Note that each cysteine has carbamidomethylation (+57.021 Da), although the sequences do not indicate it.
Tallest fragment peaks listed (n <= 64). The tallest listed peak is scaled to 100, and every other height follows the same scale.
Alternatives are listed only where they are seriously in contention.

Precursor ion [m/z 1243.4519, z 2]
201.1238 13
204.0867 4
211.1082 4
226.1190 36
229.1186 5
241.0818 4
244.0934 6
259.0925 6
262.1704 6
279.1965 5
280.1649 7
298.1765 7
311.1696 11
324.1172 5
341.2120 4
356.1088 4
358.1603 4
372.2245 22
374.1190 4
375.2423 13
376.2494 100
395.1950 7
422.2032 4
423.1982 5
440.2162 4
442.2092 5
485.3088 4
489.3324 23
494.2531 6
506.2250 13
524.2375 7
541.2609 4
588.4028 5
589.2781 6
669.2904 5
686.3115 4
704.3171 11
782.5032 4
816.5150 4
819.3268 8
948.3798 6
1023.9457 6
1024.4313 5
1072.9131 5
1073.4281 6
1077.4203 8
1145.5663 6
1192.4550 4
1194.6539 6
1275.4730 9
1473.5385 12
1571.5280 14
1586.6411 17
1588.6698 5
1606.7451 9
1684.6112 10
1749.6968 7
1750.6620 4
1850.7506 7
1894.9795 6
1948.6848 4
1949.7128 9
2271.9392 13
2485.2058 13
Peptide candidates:
1. QDPVTYIS[Phospho]ET[Phospho]DEEDDFMCK[Label:2H(4)] - 99%
Modifications: phosphorylation on S8, phosphorylation on T10 and a SILAC label on K19; Chemical formula: C97H142[2H]4N22O46P2S2; Calculated mass: 2484.8929 Da; Precursor mass error: -1.5 ppm; Bonds covered: 11 of 18; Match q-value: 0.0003; Organism: Homo sapiens; Precursor neutral mass: 2484.889 Da
Interpreted peaks: b2 at 244.0934 | internal PVT-H2O at 280.1649 | internal PVT at 298.1765 | y2 at 311.1696 | b3-NH3 at 324.1172 | internal DEE-H2O at 356.1088 | internal DEE at 374.1190 | b4-H2O at 422.2032 | b4 at 440.2162 | y3 at 442.2092 | b5-NH3 at 524.2375 | b5 at 541.2609 | y4 at 589.2781 | b6-H2O at 686.3115 | b6 at 704.3171 | y6 at 819.3268 | y7 at 948.3798 | y17-H3PO4(2+) at 1072.9131 | y8 at 1077.4203 | y9 at 1192.4550 | y10-H3PO4 at 1275.4730 | y12-H3PO4 at 1571.5280 | b14-H3PO4 at 1684.6112

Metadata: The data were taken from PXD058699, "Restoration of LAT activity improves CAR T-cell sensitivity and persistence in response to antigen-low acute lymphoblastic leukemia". Sample origin: Homo sapiens. Protease for the digest: trypsin. The mass spectrometer was Q Exactive HF-X. Note that fragments of known charge are reported as if singly charged.